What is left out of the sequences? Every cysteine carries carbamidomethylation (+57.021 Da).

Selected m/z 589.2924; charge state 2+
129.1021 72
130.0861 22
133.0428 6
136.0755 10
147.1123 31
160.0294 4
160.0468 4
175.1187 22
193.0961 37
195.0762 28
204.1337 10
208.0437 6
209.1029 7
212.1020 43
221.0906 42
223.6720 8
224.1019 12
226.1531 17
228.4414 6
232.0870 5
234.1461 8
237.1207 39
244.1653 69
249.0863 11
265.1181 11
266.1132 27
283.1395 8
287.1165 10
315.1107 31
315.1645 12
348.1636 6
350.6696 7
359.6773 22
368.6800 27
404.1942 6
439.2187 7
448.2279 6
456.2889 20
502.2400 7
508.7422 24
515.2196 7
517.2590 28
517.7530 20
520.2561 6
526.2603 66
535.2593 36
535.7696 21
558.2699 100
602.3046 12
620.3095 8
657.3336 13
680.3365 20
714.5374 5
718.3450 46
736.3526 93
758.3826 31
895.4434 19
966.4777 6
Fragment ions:
mz,ion
558.2699,y5
129.1021,y1-H2O
244.1653,y2
212.1020,b2
147.1123,y1
758.3826,y7
315.1107,int. PGC
195.0762,b2-NH3
266.1132,b3-NH3
130.0861,y1-NH3
895.4434,y8
226.1531,y2-H2O
657.3336,y6
602.3046,b6-H2O
620.3095,b6
283.1395,b3
350.6696,b7-NH3^2
439.2187,y8-H2O^2
448.2279,y8^2
404.1942,y3
966.4777,y9
133.0428,Imm-C(cam)
First choice: NPAHTVPGCPK
Chance of being right: 99%
PTMs: only the fixed ones | Formula: C50H80N16O15S | Precursor mass error: -0.6 ppm | Explained intensity: 44% | Backbone bonds with an ion: 8 of 10 | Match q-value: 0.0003 | Protein match: Zinc finger FYVE domain-containing protein 26 (Zfyve26, Q5DU37) | Position in protein: 629-639 | Observed mass: 1176.570 Da | Stretches of unproven order: N1-P2, P7-G8

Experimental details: The sample was taken from Mus musculus. The proteins were cleaved with trypsin. Instrument and fragmentation method: Q Exactive HF, HCD.